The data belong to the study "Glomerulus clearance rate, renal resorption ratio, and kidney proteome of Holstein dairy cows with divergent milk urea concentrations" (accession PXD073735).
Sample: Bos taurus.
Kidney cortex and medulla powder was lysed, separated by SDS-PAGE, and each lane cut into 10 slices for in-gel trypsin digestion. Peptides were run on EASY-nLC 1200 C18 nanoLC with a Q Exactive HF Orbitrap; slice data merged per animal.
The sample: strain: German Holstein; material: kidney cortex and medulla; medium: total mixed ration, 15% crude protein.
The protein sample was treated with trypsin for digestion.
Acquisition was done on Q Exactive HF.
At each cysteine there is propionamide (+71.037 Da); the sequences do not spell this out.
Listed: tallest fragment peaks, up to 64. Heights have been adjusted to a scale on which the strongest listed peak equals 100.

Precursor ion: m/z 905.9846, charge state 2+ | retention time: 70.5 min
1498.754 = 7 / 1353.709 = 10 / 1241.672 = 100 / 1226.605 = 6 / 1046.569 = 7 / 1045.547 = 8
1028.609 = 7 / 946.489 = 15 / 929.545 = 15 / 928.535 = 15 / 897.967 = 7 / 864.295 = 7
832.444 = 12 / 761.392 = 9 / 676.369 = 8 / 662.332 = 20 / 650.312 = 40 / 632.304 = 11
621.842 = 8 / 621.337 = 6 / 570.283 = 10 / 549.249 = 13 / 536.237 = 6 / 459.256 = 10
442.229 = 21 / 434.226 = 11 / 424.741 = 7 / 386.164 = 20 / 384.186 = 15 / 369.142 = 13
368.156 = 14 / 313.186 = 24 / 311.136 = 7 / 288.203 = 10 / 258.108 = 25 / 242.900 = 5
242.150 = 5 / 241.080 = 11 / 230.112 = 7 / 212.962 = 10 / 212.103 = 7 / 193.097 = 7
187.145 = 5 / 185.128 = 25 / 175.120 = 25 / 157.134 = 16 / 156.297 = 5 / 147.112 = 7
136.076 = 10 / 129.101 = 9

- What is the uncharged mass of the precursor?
  Computed: 1809.955 Da. Method: (m/z − 1.00728) × 2.

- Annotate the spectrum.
  y1+ = 147.112 | y4+ = 434.226 | y5+ = 549.249 | y6+ = 662.332 | y7+ = 761.392 | y8+ = 832.444 | y9+ = 946.489 | y10+ = 1045.547 | y12+ = 1241.672 | y12++ = 621.337 | y14+ = 1498.754 | b2+ = 185.128 | b3+ = 313.186 | b4+ = 442.229 | b5+ = 570.283 | y1-H2O+ = 129.101 | y13-H2O++ = 676.369 | b6-NH3+ = 650.312 | a2+ = 157.134 | int QE-CO = 230.112 | int LQ = 242.150 | int QE = 258.108 | int QEQ-H2O = 368.156 | int QEQ = 386.164 | y12++ isotope = 621.842

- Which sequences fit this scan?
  {"ALQEQPVVNAVIDDATK": 0.99}

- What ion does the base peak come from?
  That peak, m/z 1241.672, is y12+: the last 12 residues (PVVNAVIDDATK), charge 1+.

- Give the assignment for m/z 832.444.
  It is y8+ at m/z 832.444: the last 8 residues (AVIDDATK), charge 1+.